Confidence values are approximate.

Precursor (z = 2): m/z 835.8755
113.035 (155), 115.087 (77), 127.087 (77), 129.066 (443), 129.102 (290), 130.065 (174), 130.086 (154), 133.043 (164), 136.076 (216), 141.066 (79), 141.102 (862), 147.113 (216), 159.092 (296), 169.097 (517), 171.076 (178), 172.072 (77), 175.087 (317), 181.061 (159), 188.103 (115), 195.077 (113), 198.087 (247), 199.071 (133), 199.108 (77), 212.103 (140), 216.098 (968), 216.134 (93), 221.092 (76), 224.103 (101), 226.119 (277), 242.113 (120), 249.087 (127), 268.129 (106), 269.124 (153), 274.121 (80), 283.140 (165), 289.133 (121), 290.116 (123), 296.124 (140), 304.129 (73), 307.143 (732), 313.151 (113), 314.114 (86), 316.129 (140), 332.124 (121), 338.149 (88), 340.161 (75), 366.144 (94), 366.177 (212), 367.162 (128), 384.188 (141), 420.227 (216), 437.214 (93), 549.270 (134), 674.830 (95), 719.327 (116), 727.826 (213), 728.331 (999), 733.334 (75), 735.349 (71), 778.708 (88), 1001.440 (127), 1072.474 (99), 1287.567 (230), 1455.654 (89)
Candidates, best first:
#1 TNPAGGTASYW[Oxidation]EIC[Carbamidomethyl]K | low
What each peak is:
129.066,int(AG)
129.102,y_1-H2O
130.086,y_1-NH3
133.043,C(cam) immonium
136.076,Y immonium
141.102,int(PA-CO)
147.113,y_1
159.092,W immonium
169.097,int(PA)
188.103,a_2
198.087,b_2-H2O
199.071,b_2-NH3
212.103,int(NP)
216.098,b_2
226.119,int(PAG)
274.121,int(IC[Carbamidomethyl])
283.140,int(NPA)
289.133,y_2-H2O
290.116,y_2-NH3
296.124,b_3-NH3
304.129,int(W[Oxidation]E-CO)
307.143,y_2
313.151,b_3
314.114,int(W[Oxidation]E-H2O)
332.124,int(W[Oxidation]E)
338.149,int(YW[Oxidation]-CO)
340.161,int(NPAG)
366.144,int(YW[Oxidation])
366.177,b_4-H2O
367.162,b_4-NH3
384.188,b_4
420.227,y_3
549.270,y_4
719.327,y_13-H2O²⁺
728.331,y_13²⁺
733.334,y_5-H2O
1001.440,y_7
1072.474,y_8
1287.567,y_11
1455.654,y_13

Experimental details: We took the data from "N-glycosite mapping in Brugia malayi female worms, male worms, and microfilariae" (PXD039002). The sample was sourced from Brugia malayi. Digestion of the proteins employed trypsin. Spectra were acquired by HCD fragmentation; the instrument was Q Exactive.